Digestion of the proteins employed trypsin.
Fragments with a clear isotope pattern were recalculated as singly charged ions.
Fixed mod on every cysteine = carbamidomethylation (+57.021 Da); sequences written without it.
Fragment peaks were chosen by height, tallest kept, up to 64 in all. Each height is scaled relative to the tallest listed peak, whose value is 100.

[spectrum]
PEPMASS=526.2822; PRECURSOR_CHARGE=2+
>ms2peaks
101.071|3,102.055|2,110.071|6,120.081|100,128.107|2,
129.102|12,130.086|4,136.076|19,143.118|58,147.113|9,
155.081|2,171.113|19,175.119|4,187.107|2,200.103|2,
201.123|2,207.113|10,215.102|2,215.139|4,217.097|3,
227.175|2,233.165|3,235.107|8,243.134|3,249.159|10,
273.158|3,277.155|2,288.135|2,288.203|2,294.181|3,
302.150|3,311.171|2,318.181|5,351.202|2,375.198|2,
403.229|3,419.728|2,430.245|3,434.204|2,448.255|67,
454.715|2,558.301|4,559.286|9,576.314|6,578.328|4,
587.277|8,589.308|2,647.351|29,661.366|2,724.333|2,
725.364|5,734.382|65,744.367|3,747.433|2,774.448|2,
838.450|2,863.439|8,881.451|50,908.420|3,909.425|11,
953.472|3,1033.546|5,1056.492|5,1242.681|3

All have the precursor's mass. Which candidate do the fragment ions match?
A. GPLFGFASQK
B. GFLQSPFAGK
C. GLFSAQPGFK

Option C, GLFSAQPGFK. b and y ions matched to peaks: 2 for A, 3 for B and 10 for C.

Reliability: 99%
Ion assignments: 120.081 immonium F, 448.255 y(4), 734.382 y(7), 143.118 a(2), 881.451 y(8), 647.351 y(6), 171.113 b(2), 129.102 y(1)-H2O, 207.113 internal FS-CO, 147.113 y(1), 559.286 y(5)-NH3, 863.439 y(8)-H2O, 587.277 b(6)-NH3, 235.107 internal FS, 576.314 y(5), 318.181 b(3), 130.086 y(1)-NH3, 294.181 y(2), 101.071 immonium Q, 430.245 y(4)-H2O, 217.097 internal FS-H2O, 302.150 internal PGF, 277.155 y(2)-NH3, 155.081 internal PG, 351.202 y(3), 434.204 internal FSAQ, 200.103 internal AQ